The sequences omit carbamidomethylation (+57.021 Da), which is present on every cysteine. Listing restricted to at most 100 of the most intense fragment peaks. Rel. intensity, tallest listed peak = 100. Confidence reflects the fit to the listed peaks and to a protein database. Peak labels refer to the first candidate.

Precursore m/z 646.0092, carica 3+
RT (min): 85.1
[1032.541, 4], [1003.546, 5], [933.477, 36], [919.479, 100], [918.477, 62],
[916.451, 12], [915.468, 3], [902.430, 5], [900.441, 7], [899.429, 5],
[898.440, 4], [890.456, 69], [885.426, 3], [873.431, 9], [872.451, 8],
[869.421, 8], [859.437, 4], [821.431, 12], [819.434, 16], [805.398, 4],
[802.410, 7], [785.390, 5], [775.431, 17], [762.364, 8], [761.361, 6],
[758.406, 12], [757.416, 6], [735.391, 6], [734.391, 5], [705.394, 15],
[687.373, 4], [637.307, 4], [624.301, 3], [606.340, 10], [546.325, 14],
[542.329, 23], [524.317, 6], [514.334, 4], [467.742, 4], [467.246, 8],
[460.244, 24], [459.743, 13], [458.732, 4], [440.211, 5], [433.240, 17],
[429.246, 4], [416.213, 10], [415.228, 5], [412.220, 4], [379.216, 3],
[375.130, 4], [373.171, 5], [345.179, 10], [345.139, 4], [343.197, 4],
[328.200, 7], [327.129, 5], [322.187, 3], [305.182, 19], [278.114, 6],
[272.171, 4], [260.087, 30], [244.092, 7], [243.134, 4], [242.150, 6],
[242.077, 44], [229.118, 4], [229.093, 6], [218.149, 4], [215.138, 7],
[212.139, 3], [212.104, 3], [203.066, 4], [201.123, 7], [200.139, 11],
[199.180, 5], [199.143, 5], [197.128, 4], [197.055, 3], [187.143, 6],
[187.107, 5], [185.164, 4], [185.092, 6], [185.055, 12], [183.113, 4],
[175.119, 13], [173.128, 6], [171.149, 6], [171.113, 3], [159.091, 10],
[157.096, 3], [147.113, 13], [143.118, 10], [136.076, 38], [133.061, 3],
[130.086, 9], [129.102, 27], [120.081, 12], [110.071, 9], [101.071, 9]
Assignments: 147.113: y1 | 218.149: y2 | 305.182: y3 | 433.240: y4 | 546.325: y5 | 775.431: y7 | 890.456: y8 | 1003.546: y9 | 200.139: b2 | 328.200: b3 | 429.246: b4 | 542.329: b5 | 705.394: b6 | 819.434: b7 | 933.477: b8 | 467.246: b8^2 | 129.102: y1-H2O | 130.086: y1-NH3 | 201.123: y2-NH3 | 415.228: y4-H2O | 416.213: y4-NH3 | 757.416: y7-H2O | 758.406: y7-NH3 | 379.216: y7-H2O^2 | 872.451: y8-H2O | 873.431: y8-NH3 | 183.113: b2-NH3 | 412.220: b4-NH3 | 524.317: b5-H2O | 802.410: b7-NH3 | 915.468: b8-H2O | 916.451: b8-NH3 | 458.732: b8-NH3^2 | 514.334: a5 | 187.143: int(TL-CO) | 197.128: int(TL-H2O) | 215.138: int(TL) | 229.093: int(NN) | 229.118: int(ID) | 242.150: int(IQ) | 244.092: int(DQ) | 278.114: int(YN) | 327.129: int(DQT-H2O) | 343.197: int(QTL) | 345.139: int(DQT) | 101.071: Imm-Q | 136.076: Imm-Y
Putative peptide: KAQTLYNNIDQTIQSAK
Confidence: firm
Alternative assignments: nothing close
PTMs: none
Formula: C83H138N24O29
Intensity explained: 49%
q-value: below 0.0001
Protein match: Laminin subunit alpha-3 (Lama3, Q61789)
Residues: 1912-1928
Neutral mass: 1935.006 Da
Residues whose order the peaks leave open: K1-A2, Q11-T12
Further peaks fit a co-eluting peptide: DSGLPSQGLNFR (2+), giving 175.119: y1 | 203.066: b2 | 260.087: b3 | 322.187: y2 | 373.171: b4 | 734.391: y6 | 821.431: y7 | 918.477: y8

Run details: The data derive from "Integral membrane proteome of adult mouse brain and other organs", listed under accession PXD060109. Sample source (organism): Mus musculus. Digestion protease: trypsin.